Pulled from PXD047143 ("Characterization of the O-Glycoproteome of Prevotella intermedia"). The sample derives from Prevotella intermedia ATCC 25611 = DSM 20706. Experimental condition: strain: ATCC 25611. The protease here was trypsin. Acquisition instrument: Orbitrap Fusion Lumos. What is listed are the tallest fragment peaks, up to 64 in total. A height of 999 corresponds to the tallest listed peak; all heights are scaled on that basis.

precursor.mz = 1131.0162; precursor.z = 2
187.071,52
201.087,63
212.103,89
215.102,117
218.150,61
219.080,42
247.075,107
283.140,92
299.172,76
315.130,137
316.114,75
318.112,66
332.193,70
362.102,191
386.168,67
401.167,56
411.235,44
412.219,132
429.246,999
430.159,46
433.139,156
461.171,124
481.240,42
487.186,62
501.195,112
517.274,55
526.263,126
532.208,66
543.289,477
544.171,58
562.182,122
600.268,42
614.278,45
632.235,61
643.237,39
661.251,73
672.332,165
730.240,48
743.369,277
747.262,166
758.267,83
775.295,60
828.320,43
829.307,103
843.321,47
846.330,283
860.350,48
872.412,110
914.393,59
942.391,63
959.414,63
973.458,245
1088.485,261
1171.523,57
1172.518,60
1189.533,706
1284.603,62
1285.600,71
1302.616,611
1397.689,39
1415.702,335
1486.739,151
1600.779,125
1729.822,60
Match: VDMDAENALLTDTEAENPNAK
Estimated probability: 99%
PTMs: none
Formula: C92H149N25O39S
Monoisotopic mass: 2260.0165 Da
Matched intensity: 88%
Bond coverage: 17 of 20
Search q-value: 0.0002
Neutral mass: 2260.018 Da
Residues the ladder does not order: V1-D2, M3-D4, A20-K21
Peak labels: int. DA (187.071), int. AE (201.087), int. NP (212.103), b2 (215.102), y2 (218.150), int. DM-CO (219.080), int. DM (247.075), int. PNA (283.140), int. NAL (299.172), int. AEN (315.130), int. DAE (316.114), int. MDA (318.112), y3 (332.193), int. DMD (362.102), int. AENA (386.168), y4-H2O (411.235), y4-NH3 (412.219), y4 (429.246), int. DAEN (430.159), int. DMDA (433.139), b4 (461.171), y5-NH3 (526.263), b5 (532.208), y5 (543.289), b6-H2O (643.237), b6 (661.251), y6 (672.332), y7 (743.369), b7-NH3 (758.267), b7 (775.295), b8-H2O (828.320), b8-NH3 (829.307), b8 (846.330), y8 (872.412), b9-NH3 (942.391), b9 (959.414), y9 (973.458), y10 (1088.485), y11-H2O (1171.523), y11-H2O M+1 (1172.518), y11 (1189.533), y12-H2O (1284.603), y12-NH3 (1285.600), y12 (1302.616), y13-H2O (1397.689), y13 (1415.702), y14 (1486.739), y15 (1600.779), y16 (1729.822)